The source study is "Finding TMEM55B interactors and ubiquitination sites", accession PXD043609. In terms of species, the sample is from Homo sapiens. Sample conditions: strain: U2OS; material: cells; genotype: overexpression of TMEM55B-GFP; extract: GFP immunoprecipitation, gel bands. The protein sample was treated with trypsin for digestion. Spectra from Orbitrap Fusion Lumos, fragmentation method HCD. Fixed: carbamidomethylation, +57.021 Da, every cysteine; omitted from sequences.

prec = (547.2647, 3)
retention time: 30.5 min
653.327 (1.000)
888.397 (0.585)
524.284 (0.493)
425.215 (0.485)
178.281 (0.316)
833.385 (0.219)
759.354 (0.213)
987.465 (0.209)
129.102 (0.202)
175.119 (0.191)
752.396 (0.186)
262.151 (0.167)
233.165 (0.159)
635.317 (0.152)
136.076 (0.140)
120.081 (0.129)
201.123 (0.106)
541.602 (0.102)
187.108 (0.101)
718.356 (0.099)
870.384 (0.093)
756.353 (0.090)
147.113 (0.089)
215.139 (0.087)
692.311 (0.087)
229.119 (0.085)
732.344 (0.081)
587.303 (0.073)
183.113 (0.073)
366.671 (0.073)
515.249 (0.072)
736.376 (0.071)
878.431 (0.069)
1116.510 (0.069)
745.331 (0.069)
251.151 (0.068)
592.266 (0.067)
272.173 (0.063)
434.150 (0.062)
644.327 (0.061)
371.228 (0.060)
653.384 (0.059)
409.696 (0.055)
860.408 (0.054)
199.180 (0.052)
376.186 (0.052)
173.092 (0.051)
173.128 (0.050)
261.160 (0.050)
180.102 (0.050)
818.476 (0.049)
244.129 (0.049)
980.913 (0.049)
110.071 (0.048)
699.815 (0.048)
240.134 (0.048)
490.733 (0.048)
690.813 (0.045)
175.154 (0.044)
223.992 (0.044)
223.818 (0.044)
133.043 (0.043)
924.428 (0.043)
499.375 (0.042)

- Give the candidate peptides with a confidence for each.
  1. KEISEGDEVEVYSR [high]

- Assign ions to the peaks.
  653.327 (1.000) y5
888.397 (0.585) b8
524.284 (0.493) y4
425.215 (0.485) y3
178.281 (0.316) unassigned
833.385 (0.219) unassigned
759.354 (0.213) b7
987.465 (0.209) b9
129.102 (0.202) unassigned
175.119 (0.191) y1
752.396 (0.186) y6
262.151 (0.167) y2
233.165 (0.159) unassigned
635.317 (0.152) y5-H2O
136.076 (0.140) immonium Y
120.081 (0.129) unassigned
201.123 (0.106) internal-IS
541.602 (0.102) unassigned
187.108 (0.101) unassigned
718.356 (0.099) unassigned
870.384 (0.093) b8-H2O
756.353 (0.090) y13^2
147.113 (0.089) unassigned
215.139 (0.087) unassigned
692.311 (0.087) unassigned
229.119 (0.085) internal-EV
732.344 (0.081) unassigned
587.303 (0.073) b5
183.113 (0.073) internal-IS-H2O
366.671 (0.073) unassigned
515.249 (0.072) unassigned
736.376 (0.071) unassigned
878.431 (0.069) unassigned
1116.510 (0.069) b10
745.331 (0.069) unassigned
251.151 (0.068) unassigned
592.266 (0.067) unassigned
272.173 (0.063) unassigned
434.150 (0.062) unassigned
644.327 (0.061) b6
371.228 (0.060) b3
653.384 (0.059) unassigned
409.696 (0.055) unassigned
860.408 (0.054) unassigned
199.180 (0.052) unassigned
376.186 (0.052) unassigned
173.092 (0.051) unassigned
173.128 (0.050) internal-IS-CO
261.160 (0.050) unassigned
180.102 (0.050) unassigned
818.476 (0.049) unassigned
244.129 (0.049) unassigned
980.913 (0.049) unassigned
110.071 (0.048) unassigned
699.815 (0.048) unassigned
240.134 (0.048) b2-H2O
490.733 (0.048) unassigned
690.813 (0.045) unassigned
175.154 (0.044) unassigned
223.992 (0.044) unassigned
223.818 (0.044) unassigned
133.043 (0.043) unassigned
924.428 (0.043) unassigned
499.375 (0.042) unassigned

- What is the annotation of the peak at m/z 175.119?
  For m/z 175.119, the assignment is y1: the last residue (R), charge 1+.

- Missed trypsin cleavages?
  1, after K1.

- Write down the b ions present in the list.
  b3, b5, b6, b7, b8, b9 and b10.

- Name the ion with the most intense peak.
  Peak m/z 653.327 -> y5: the last 5 residues (EVYSR), charge 1+.